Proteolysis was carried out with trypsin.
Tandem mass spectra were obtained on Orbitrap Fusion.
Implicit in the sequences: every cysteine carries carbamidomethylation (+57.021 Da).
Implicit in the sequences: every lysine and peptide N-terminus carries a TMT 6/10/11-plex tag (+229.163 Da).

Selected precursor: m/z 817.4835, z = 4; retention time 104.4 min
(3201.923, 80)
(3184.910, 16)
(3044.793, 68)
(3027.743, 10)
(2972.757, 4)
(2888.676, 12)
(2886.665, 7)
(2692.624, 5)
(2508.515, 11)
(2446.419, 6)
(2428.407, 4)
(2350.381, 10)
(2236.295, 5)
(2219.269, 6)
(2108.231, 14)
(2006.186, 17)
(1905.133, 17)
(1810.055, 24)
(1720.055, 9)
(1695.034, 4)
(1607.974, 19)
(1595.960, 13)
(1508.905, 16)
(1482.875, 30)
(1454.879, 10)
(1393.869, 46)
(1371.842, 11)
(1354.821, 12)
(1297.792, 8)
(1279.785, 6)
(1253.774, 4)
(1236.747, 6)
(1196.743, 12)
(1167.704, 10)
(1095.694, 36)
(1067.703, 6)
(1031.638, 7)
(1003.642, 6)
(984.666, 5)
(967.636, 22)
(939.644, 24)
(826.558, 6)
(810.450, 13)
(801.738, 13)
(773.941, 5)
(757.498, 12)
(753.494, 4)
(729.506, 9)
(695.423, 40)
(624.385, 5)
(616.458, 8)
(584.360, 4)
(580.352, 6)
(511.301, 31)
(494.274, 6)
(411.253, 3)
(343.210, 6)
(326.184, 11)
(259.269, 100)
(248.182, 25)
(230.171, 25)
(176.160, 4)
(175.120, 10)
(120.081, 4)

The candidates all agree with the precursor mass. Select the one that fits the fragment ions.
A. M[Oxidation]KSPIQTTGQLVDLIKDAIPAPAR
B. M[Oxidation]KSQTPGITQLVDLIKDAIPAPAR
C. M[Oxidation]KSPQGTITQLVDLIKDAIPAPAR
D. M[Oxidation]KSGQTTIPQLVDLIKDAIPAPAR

Answer: A

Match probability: 0.99
Interpreted peaks: 1393.869 [y11], 695.423 [y7], 1095.694 [b6-CH4SO], 511.301 [y5], 1482.875 [b10-CH4SO], 230.171 [cleaved tag], 1810.055 [b13-CH4SO], 967.636 [b5-CH4SO], 1607.974 [y13], 1508.905 [y12], 2108.231 [y18], 810.450 [y8], 1595.960 [b11-CH4SO], 1196.743 [b7-CH4SO], 757.498 [b3-CH4SO], 1354.821 [b9-CH4SO], 326.184 [y3-NH3], 2508.515 [b17-CH4SO], 1167.704 [y9], 175.120 [y1], 1297.792 [b8-CH4SO], 1031.638 [b5], 2446.419 [y21], 494.274 [y5-NH3], 1003.642 [a5], 580.352 [b6++], 2219.269 [y19-NH3], 343.210 [y3], 773.941 [b10++], 2236.295 [y19], 624.385 [y6], 2692.624 [b19-CH4SO], 1695.034 [b12-CH4SO], 2428.407 [y21-H2O], 584.360 [y9++], 411.253 [b3++]